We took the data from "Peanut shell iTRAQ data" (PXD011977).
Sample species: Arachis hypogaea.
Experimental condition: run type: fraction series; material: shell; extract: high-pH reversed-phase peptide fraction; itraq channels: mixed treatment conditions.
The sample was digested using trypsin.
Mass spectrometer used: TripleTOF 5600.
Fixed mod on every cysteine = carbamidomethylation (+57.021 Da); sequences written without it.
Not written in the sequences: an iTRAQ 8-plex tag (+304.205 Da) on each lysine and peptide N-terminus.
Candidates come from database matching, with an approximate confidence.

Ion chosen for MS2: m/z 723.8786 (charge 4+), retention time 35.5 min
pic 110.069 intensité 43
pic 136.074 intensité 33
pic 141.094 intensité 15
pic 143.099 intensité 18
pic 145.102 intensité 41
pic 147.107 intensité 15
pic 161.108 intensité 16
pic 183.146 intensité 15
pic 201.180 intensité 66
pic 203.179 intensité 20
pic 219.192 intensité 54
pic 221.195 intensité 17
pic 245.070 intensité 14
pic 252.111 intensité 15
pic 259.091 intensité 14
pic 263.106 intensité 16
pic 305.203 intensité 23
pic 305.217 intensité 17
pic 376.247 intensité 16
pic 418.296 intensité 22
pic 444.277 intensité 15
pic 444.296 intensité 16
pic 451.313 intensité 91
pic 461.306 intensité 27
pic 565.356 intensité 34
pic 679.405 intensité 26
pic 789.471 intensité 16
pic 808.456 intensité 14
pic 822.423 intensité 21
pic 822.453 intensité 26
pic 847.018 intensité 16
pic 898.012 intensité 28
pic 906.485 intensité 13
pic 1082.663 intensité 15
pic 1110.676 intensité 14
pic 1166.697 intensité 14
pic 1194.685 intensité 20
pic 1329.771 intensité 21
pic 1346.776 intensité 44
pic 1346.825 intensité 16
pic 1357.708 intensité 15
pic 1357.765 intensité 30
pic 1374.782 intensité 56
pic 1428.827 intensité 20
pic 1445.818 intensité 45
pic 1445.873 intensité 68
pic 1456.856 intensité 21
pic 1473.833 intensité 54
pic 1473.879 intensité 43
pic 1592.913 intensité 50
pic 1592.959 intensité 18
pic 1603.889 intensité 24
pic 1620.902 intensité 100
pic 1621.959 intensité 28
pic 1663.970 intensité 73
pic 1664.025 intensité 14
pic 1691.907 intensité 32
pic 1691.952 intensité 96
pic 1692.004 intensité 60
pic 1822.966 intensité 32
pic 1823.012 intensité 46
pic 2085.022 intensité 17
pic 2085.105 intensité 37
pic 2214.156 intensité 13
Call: RPGRPIETYVFAMFDENNK
Probability correct: 99%
Precursor mass error: -12.5 ppm; Share of listed intensity explained: 40%; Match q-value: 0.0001; Order not shown by the fragments: P2-E7, T8-Y9, F14-D15
Peaks accounted for:
imm Y: 136.074
y1: 451.313
b1: 461.306
y2: 565.356
y3: 679.405
y4: 808.456
b7: 1110.676
b8-NH3: 1194.685
b9-NH3: 1357.765
b9: 1374.782
b10: 1473.833
b11-NH3: 1603.889
b11: 1620.902
a12: 1663.970
b12: 1691.952
b13: 1823.012
b15: 2085.105
b16: 2214.156